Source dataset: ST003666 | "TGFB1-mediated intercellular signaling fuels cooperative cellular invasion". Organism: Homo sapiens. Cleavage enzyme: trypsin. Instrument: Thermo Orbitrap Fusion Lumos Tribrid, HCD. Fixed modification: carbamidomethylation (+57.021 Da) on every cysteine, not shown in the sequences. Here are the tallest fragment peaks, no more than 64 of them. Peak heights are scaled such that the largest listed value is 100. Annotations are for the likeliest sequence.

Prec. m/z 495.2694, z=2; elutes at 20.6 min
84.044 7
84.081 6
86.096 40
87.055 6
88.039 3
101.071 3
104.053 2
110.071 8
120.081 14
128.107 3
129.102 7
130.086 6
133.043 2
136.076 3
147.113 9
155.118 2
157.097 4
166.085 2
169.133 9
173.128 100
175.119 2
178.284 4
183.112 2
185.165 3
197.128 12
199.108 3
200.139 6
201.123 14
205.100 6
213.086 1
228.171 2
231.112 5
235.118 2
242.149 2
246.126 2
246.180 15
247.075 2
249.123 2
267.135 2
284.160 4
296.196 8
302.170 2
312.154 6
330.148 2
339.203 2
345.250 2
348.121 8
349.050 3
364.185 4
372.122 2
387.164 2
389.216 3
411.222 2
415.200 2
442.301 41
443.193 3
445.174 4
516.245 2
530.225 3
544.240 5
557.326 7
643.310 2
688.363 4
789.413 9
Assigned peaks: 147.113 = y1 +K; 246.180 = y2 +V; 345.250 = y3 +V; 442.301 = y4 +P; 557.326 = y5 +D; 688.363 = y6 +M; 789.413 = y7 +T; 201.123 = b2 +SL; 302.170 = b3 +T; 129.102 = y1-18; 130.086 = y1-17; 228.171 = y2-18; 183.112 = b2-18; 284.160 = b3-18; 415.200 = b4-18; 530.225 = b5-18; 173.128 = a2; 169.133 = int PV-28; 197.128 = int PV; 213.086 = int DP; 247.075 = int MD; 296.196 = int PVV; 312.154 = int DPV; 348.121 = int TMD; 411.222 = int DPVV; 443.193 = int MDPV; 445.174 = int TMDP; 84.081 = immonium K-17; 86.096 = immonium L/I; 88.039 = immonium D; 104.053 = immonium M
Top hit: SLTMDPVVK
Confidence: confident
Alternatives: -
Chemical formula: C43H76N10O14S
Calculated monoisotopic mass: 988.5263 Da
Explained intensity: 74%
Bonds covered: 7 of 8
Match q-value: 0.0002
Species: Homo sapiens
Measured neutral mass: 988.524 Da